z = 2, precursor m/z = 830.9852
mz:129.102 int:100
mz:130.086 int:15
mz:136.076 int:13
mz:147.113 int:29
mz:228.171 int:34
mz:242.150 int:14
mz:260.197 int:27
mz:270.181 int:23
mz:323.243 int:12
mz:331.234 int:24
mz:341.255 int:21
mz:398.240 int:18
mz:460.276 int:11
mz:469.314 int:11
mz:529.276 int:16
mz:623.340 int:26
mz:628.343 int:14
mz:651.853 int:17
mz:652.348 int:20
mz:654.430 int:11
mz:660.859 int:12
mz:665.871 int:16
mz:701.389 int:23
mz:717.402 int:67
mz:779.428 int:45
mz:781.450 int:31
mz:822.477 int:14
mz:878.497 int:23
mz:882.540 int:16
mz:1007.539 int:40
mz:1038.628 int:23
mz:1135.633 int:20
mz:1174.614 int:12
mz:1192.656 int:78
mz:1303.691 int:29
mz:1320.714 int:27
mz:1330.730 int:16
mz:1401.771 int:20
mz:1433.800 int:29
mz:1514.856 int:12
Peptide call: VKLQGKEVGVYEALK
Confidence: confident, 99%
Other possibilities: none in contention
Mods: none
Molecular formula: C76H129N19O22
Mass error: -0.1 ppm
Bond coverage: 13 of 14
Protein's organism: Homo sapiens
Fragment annotation:
147.11,y1
260.20,y2
331.23,y3
460.28,y4
623.34,y5
779.43,y7
878.50,y8
1007.54,y9
1135.63,y10
1192.66,y11
1320.71,y12
660.86,y12++
1433.80,y13
717.40,y13++
781.45,y14++
228.17,b2
341.26,b3
469.31,b4
654.43,b6
882.54,b8
1038.63,b10
1330.73,b12
665.87,b12++
1401.77,b13
701.39,b13++
1514.86,b14
129.10,y1-H2O
130.09,y1-NH3
1303.69,y12-NH3
651.85,y12-H2O++
652.35,y12-NH3++
323.24,b3-H2O
822.48,precursor-NH3++
242.15,internal LQ
136.08,Imm-Y

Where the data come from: The specimen is from Homo sapiens. Digested with trypsin. Measured on Q Exactive (HCD).